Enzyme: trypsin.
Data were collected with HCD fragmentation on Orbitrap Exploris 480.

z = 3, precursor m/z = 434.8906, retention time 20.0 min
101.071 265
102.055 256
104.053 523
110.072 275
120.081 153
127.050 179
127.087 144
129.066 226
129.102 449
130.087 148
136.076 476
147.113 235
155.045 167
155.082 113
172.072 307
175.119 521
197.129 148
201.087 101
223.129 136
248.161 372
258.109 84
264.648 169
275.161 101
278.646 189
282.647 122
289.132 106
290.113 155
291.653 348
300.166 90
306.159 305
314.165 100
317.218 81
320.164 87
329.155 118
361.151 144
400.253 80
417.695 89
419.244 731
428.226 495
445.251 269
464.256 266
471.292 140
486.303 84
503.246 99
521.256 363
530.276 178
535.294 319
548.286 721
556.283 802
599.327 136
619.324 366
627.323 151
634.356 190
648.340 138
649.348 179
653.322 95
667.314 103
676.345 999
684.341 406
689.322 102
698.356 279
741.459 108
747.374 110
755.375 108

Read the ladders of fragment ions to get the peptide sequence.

A neutral mass of 1301.650 Da follows from the precursor at m/z 434.8906 with charge 3+.

y series, C-terminal residue first, counted from water plus a proton (19.018):
y1 175.119: +156.101 = R
y2 306.159: +131.040 = M
y3 419.244: +113.085 = L/I
y4 548.286: +129.042 = E
y5 619.324: +71.038 = A
y6 676.345: +57.021 = G
y7 747.374: +71.029 = A
From the last y ion to the whole peptide (MH+): 555.28 = an unassigned stretch

The b-ion series, read from the N-terminus, with a start of 1.007 (one proton):
b ion 428.226: +427.219 = an unassigned stretch
b ion 556.283: +128.057 = Q
b ion 627.323: +71.040 = A
b ion 684.341: +57.018 = G
b ion 755.375: +71.034 = A

So far the sequence reads <427.219>QAGAELMR, with masses in place of the unread parts. L stands for leucine or isoleucine, which have the same mass.

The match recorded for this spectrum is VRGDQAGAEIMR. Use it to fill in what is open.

427.219 = VRGD (calculated 427.218)
Peptide mass: 1301.651 Da (calculated).

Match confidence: 0.99
Peak identities: 101.07 immonium Q; 102.06 immonium E; 104.05 immonium M; 120.08 b2-NH3(2+); 129.07 int. AG; 175.12 y1; 201.09 int. AE; 258.11 int. GAE; 278.65 b5(2+); 289.13 y2-NH3; 306.16 y2; 314.17 b6(2+); 329.16 int. RGD; 419.24 y3; 428.23 b4; 530.28 y4-H2O; 548.29 y4; 556.28 b5; 599.33 a6; 619.32 y5; 627.32 b6; 667.31 b7-NH3; 676.35 y6; 684.34 b7; 747.37 y7; 755.38 b8